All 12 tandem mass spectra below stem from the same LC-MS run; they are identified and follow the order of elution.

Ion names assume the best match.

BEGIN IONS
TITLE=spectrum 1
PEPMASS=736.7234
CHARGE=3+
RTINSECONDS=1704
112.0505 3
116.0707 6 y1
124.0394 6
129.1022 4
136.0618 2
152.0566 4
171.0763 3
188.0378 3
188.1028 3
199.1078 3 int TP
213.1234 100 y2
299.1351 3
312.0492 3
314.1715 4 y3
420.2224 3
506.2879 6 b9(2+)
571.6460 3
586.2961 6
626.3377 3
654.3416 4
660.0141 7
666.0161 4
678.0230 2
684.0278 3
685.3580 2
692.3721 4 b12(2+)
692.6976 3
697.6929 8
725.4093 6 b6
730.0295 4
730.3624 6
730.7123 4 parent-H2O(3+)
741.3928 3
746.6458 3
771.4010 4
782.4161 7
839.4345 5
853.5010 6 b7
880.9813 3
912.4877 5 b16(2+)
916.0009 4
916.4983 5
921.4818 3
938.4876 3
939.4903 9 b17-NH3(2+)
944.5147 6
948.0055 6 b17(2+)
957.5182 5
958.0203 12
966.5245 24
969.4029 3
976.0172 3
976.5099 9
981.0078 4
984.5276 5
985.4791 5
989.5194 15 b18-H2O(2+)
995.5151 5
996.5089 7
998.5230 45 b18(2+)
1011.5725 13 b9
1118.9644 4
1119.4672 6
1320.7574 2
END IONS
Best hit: RLQQAQKGTPM[Oxidation]KPNTQATPP
How sure: 0.90

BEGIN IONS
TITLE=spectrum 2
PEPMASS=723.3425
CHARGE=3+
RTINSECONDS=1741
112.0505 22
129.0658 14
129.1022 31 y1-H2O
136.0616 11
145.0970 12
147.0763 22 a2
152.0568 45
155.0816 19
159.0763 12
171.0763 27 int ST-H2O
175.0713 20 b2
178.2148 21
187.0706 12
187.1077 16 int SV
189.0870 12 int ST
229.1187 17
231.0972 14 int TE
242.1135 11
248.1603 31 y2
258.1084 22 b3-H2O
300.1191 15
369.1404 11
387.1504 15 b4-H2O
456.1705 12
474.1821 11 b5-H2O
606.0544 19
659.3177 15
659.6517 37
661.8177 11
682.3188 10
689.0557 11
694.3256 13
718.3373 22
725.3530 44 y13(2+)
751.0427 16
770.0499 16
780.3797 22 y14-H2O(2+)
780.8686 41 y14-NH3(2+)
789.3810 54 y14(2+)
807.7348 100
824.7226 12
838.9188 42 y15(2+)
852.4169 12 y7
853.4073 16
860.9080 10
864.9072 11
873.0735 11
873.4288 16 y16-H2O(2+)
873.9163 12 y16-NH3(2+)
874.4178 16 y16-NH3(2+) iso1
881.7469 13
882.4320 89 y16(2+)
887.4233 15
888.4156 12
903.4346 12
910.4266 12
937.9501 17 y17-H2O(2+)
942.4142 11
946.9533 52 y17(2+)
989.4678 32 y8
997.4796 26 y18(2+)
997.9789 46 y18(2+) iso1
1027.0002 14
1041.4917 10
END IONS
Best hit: SSTESVQGSTSKHEFQAETK
How sure: 0.99

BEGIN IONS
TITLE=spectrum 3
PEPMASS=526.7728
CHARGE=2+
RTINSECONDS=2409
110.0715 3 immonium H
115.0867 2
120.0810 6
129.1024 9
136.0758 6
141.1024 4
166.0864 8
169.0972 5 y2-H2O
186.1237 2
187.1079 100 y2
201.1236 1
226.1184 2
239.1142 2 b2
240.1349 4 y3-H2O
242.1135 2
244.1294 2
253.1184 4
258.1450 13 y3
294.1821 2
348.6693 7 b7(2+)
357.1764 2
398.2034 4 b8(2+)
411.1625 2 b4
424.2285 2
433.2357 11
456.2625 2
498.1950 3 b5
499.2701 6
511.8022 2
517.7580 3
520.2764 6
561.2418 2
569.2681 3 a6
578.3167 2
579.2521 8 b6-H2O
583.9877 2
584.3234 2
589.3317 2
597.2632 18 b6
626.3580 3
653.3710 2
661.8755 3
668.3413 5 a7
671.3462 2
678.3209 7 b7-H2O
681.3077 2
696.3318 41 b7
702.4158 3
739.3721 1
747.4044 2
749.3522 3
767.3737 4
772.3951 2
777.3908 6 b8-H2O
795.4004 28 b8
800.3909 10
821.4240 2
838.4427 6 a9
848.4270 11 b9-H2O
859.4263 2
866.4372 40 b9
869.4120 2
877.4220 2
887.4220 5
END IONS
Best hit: HTGDSVVVAPA
How sure: 0.99

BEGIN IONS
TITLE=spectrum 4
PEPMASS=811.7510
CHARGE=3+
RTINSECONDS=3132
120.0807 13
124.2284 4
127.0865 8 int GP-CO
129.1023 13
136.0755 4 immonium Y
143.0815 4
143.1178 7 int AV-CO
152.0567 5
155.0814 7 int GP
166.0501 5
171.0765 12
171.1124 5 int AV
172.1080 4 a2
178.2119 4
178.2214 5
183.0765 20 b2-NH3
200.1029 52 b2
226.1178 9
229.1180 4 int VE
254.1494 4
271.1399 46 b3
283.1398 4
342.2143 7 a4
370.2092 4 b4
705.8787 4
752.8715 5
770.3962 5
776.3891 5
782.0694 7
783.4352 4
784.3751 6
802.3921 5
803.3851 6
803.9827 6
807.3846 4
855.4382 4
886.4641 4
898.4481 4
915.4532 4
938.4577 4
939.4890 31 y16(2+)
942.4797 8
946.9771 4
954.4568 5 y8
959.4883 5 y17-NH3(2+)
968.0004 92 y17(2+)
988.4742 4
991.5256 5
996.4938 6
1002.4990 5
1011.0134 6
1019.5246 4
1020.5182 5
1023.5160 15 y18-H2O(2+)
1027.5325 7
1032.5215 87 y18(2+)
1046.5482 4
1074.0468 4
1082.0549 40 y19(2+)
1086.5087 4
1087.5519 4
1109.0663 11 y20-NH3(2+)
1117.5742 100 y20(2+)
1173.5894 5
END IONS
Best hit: AQAVEGPSENVRKLSRADLTEY
How sure: 0.90

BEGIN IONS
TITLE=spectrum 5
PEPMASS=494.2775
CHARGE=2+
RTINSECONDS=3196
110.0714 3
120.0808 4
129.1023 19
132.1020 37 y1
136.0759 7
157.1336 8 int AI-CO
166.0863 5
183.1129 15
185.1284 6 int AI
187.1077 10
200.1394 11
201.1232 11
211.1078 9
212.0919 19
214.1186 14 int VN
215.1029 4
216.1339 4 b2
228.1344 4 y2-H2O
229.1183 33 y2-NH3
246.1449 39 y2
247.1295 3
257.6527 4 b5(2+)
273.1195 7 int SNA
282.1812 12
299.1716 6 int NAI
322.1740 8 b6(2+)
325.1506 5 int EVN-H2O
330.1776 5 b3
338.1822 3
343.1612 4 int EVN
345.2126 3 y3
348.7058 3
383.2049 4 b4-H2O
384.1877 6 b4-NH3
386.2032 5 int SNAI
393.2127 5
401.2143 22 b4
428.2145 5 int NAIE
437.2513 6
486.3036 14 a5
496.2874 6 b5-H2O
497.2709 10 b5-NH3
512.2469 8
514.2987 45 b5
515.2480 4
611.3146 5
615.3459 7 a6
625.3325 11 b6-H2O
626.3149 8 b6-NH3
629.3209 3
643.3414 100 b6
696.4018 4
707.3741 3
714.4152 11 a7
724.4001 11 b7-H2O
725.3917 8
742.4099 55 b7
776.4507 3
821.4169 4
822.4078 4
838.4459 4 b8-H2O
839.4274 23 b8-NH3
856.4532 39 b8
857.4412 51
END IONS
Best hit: KSNAIEVNI
How sure: 0.99

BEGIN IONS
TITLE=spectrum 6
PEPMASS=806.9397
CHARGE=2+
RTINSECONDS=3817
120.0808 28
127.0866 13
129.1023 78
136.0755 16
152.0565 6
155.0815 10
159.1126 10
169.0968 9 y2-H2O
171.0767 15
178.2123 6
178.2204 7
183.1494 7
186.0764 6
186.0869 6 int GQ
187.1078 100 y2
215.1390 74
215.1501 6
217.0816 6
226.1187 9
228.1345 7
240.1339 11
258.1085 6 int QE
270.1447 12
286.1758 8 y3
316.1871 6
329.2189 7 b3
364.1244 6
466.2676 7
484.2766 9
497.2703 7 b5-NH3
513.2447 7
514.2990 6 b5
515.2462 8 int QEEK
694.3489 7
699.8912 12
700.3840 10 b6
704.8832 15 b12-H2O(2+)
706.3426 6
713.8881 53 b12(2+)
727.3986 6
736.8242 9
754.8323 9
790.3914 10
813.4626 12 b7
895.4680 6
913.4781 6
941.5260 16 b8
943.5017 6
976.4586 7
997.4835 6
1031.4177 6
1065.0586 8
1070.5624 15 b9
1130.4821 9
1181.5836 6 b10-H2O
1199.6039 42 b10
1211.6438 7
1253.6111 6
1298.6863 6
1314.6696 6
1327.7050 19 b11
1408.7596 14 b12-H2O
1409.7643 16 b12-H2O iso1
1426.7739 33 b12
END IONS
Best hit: KSLGQWLQEEKVPA
How sure: 0.99

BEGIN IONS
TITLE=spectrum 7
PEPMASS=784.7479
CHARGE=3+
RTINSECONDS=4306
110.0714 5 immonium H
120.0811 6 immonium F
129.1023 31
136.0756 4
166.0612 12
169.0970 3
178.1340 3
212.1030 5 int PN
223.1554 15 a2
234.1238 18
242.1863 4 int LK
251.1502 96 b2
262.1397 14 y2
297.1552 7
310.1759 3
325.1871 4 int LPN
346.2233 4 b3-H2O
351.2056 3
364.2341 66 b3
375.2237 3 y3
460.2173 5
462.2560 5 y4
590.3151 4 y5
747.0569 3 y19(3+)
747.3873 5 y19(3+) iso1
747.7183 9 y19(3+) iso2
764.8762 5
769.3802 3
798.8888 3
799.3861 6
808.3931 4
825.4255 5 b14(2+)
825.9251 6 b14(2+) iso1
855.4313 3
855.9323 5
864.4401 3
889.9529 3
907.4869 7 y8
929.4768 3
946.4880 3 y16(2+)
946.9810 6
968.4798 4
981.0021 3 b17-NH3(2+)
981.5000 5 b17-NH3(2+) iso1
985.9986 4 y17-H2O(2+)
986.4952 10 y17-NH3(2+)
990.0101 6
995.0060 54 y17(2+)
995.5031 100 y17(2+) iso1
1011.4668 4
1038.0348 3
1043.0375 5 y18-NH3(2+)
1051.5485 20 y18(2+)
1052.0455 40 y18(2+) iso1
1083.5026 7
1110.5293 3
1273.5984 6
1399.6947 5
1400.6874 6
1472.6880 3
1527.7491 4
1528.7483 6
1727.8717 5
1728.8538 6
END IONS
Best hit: LHLPNLTEEQRNGFIQSLKD
How sure: 0.90

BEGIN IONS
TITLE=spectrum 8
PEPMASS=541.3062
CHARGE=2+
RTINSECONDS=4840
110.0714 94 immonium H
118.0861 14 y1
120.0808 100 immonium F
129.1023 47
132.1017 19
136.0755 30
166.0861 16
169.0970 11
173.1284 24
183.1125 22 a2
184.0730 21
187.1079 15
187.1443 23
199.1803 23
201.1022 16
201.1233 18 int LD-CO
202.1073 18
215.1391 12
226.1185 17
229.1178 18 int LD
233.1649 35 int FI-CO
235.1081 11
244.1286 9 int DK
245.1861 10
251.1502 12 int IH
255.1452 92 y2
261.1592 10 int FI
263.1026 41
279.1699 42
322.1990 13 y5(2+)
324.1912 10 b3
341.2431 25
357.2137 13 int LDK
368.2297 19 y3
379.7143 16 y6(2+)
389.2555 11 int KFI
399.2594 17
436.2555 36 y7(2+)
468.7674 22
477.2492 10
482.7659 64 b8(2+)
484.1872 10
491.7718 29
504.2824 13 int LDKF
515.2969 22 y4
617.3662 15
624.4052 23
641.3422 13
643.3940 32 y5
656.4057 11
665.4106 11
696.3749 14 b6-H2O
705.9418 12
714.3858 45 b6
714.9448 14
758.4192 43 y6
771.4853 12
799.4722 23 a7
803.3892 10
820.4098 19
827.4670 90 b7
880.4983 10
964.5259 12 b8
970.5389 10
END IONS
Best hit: [Gln->pyro-Glu]-QVLDKFIHV
How sure: 0.99

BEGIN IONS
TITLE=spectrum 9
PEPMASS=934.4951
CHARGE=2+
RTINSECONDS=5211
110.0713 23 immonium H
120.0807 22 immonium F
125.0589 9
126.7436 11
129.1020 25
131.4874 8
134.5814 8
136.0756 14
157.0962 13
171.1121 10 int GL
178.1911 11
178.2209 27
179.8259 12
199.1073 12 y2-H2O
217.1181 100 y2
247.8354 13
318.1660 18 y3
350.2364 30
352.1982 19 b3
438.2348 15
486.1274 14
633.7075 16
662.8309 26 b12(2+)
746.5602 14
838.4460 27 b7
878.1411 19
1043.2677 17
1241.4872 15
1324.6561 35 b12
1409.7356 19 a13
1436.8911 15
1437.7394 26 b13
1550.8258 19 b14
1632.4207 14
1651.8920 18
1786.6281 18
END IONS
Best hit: TLHPELFSIDNGLLTPT
How sure: 0.90

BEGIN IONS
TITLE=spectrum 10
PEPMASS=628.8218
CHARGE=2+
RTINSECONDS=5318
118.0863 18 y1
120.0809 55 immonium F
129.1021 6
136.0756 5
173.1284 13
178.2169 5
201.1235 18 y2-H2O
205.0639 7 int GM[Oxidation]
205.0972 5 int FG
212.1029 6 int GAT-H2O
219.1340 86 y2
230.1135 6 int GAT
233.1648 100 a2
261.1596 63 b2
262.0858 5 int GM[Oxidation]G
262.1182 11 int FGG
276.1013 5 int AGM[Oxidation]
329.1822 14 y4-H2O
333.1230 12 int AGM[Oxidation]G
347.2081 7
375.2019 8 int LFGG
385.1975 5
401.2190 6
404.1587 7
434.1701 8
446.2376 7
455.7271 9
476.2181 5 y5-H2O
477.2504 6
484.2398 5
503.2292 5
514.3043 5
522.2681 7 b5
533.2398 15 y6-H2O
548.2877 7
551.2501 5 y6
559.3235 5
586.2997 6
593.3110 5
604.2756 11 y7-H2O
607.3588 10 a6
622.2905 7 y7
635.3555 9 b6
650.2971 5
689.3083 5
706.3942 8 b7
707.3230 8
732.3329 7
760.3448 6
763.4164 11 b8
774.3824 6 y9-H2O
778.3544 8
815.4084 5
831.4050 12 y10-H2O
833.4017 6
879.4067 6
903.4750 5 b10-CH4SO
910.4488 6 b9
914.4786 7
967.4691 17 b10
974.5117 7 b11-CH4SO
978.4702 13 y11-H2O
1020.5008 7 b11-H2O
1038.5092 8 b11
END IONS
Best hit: FLFGGLAGM[Oxidation]GATV
How sure: 0.99

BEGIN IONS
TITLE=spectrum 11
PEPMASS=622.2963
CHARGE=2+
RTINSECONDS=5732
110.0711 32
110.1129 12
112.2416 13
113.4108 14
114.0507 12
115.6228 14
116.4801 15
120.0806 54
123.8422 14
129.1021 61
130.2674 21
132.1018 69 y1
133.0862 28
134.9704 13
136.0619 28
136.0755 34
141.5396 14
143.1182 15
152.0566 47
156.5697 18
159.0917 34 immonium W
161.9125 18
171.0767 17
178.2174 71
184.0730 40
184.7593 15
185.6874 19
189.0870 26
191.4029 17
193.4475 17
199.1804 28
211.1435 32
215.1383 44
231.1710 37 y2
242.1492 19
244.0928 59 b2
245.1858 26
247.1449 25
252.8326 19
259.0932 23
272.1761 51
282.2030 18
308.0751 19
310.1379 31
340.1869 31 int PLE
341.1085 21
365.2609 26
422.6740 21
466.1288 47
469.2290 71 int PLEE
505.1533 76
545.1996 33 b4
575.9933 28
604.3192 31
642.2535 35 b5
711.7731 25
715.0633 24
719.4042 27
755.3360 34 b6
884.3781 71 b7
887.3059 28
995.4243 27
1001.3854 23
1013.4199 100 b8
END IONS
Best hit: NEWDPLEEVI
How sure: 0.99

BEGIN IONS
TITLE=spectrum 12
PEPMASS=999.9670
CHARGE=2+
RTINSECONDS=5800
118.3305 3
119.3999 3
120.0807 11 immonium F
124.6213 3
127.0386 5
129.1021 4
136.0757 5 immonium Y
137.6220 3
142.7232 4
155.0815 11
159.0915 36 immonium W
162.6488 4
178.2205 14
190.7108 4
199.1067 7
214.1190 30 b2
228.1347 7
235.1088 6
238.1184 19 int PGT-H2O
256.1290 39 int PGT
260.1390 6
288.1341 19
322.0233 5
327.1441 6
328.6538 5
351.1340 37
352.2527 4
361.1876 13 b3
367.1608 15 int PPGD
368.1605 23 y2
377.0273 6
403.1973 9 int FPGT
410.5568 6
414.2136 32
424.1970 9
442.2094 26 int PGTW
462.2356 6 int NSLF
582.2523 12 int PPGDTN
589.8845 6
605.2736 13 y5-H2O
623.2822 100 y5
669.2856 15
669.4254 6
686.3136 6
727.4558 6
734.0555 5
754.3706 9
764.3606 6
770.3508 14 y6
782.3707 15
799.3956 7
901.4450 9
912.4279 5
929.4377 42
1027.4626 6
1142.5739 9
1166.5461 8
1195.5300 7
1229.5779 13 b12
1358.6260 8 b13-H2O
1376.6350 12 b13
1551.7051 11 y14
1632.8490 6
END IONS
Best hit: VNFSPPGDTNSLFPGTWY
How sure: 0.90

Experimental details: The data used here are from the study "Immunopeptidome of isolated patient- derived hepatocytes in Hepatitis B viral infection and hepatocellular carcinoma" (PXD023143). The sample derives from Homo sapiens. The sample: extract: HLA-I bound peptides (immunoprecipitation). The peptides under study were measured in the absence of a protease digestion step. For these measurements the instrument was Orbitrap Fusion Lumos and fragmentation was done by HCD.